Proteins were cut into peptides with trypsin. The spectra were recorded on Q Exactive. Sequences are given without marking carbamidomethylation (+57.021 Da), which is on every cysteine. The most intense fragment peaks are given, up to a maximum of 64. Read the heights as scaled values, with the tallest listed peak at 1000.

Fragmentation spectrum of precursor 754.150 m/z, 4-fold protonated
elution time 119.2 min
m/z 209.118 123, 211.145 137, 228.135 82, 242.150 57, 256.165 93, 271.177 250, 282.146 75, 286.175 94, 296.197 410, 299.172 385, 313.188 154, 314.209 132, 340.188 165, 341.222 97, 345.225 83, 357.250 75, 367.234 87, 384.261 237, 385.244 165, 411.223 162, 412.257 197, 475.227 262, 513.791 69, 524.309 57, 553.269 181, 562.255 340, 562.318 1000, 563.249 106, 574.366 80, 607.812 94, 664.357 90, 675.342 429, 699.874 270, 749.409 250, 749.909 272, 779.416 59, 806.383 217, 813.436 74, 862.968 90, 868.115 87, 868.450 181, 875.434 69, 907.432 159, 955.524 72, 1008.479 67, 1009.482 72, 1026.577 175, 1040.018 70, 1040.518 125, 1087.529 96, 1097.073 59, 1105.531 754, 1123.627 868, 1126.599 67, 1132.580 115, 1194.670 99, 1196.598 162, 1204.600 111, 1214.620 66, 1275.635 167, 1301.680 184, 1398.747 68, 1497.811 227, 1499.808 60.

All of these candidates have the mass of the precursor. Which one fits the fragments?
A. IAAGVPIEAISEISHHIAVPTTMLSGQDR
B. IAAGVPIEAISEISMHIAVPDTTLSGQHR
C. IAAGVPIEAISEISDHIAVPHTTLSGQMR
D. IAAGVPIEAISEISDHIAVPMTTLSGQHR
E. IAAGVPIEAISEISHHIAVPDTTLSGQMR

The answer is IAAGVPIEAISEISHHIAVPTTMLSGQDR, option A. Matched b and y ions stand at 19 for A, 8 for B, 8 for C, 8 for D and 14 for E.

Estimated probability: 0.99
Interpreted peaks: [(1105.531, "y10+"), (675.342, "y6+"), (299.172, "internal AAGV"), (562.255, "y5+"), (475.227, "y4+"), (384.261, "a5+"), (806.383, "y7+"), (412.257, "b5+"), (1301.680, "y24++"), (553.269, "y10++"), (868.450, "y24+++ iso1"), (1275.635, "y12+"), (340.188, "internal PIE"), (411.223, "internal PIEA"), (1196.598, "y22++"), (907.432, "y8+"), (313.188, "b4+"), (1040.518, "y19++ iso1"), (1204.600, "y11+"), (1087.529, "y10-H2O+"), (256.165, "b3+"), (367.234, "internal GVPI"), (868.115, "y24+++"), (228.135, "internal AGV"), (813.436, "b16++"), (1009.482, "y9+ iso1"), (1040.018, "y19++"), (875.434, "y16++"), (1008.479, "y9+"), (524.309, "internal PIEAI")]
Apparently also in the isolation window: VTLAPPWLVADLGR, 2+, precursor 754.44. Ions: b3+ 314.209, y3+ 345.225, b4+ 385.244, y9+ 1026.577, y10+ 1123.627, y11+ 1194.670